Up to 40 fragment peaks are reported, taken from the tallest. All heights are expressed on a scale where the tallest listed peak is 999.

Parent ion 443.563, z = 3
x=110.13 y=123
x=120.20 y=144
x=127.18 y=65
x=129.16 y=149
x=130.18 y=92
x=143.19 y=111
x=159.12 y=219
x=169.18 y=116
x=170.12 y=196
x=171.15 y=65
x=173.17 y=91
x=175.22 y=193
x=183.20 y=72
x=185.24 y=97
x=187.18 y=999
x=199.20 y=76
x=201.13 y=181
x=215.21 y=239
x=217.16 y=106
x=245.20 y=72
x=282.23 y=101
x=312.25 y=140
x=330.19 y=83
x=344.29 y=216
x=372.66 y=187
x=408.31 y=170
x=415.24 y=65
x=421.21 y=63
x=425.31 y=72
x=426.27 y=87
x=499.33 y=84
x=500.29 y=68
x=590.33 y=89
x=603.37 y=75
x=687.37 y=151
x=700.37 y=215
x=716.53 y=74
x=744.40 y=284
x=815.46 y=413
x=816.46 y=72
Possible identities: {"DVLSVAGPFMHR": 0.99}
Modified residues: none
Formula: C59H93N17O16S
Calculated monoisotopic mass: 1327.6707 Da
Neutral mass: 1327.667 Da
Residues whose order the peaks leave open: D1-V2, L3-S4, F9-M10
Ion assignments:
ion	m/z
imm H	110.13
imm F	120.20
y1	175.22
a2	187.18
b2	215.21
y2	312.25
y5++	344.29
y6++ or y10+++	372.66
y7++	408.31
b4	415.24
y3-H2O	425.31
y3-NH3	426.27
y4	590.33
y5	687.37
y6	744.40
y7	815.46
y7 M+1	816.46

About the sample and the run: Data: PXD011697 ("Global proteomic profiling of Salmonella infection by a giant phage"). Experimental condition: organism: Salmonella enterica serovar Typhimurium; material: cells; medium: M9CA medium with glucose. Proteolysis was carried out with trypsin. Spectrometer: Orbitrap Fusion Lumos. Fragments were measured at unit resolution, so match them within 0.5 m/z.